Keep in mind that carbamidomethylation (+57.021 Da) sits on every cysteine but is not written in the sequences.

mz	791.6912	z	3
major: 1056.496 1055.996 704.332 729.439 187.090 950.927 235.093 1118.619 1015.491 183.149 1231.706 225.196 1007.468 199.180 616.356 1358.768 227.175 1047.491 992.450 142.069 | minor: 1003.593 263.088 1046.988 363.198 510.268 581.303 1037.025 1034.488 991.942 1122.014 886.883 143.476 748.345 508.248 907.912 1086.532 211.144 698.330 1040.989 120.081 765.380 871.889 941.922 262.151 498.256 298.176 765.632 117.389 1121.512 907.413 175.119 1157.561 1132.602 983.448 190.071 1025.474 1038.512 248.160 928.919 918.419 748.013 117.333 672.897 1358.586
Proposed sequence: MMPLSAEISAFAAPSFFSAMTK plus a calcium ion in place of two protons (+37.947 Da), site not determined, about even, 40%
Peak labels: 120.081: F immonium; 235.093: a2; 248.160: y2; 263.088: b2; 298.176: PLS internal; 508.248: y9 2+; 704.332: y20 3+; 748.013: y21 3+; 748.345: y21 3+ M+1; 871.889: y16 2+; 907.413: y17 2+; 907.912: y17 2+ M+1; 941.922: y18-H2O 2+; 950.927: y18 2+; 1007.468: y19 2+; 1015.491: y9; 1046.988: y20-H2O 2+; 1047.491: y20-NH3 2+; 1055.996: y20 2+; 1056.496: y20 2+ M+1; 1086.532: y10; 1121.512: y21 2+; 1122.014: y21 2+ M+1; 1157.561: y11; 1358.586: b13

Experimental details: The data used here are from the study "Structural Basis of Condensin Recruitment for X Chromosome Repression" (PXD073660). Taxonomy: Caenorhabditis elegans. Recombinant proteins cross-linked with 0.5 mM BS3, cross-linked bands excised from SDS-PAGE, in-gel trypsin digest; Vanquish Neo with 50 cm µPAC Neo column, 60 min gradient; Orbitrap Ascend DDA, stepped HCD. Conditions of this sample: treatment: BS3 cross-linking; dose: 0.5 mM BS3; extract: in-gel trypsin digest of cross-linked bands. The proteins underwent trypsin digestion. Mass spectrometer: Orbitrap Ascend.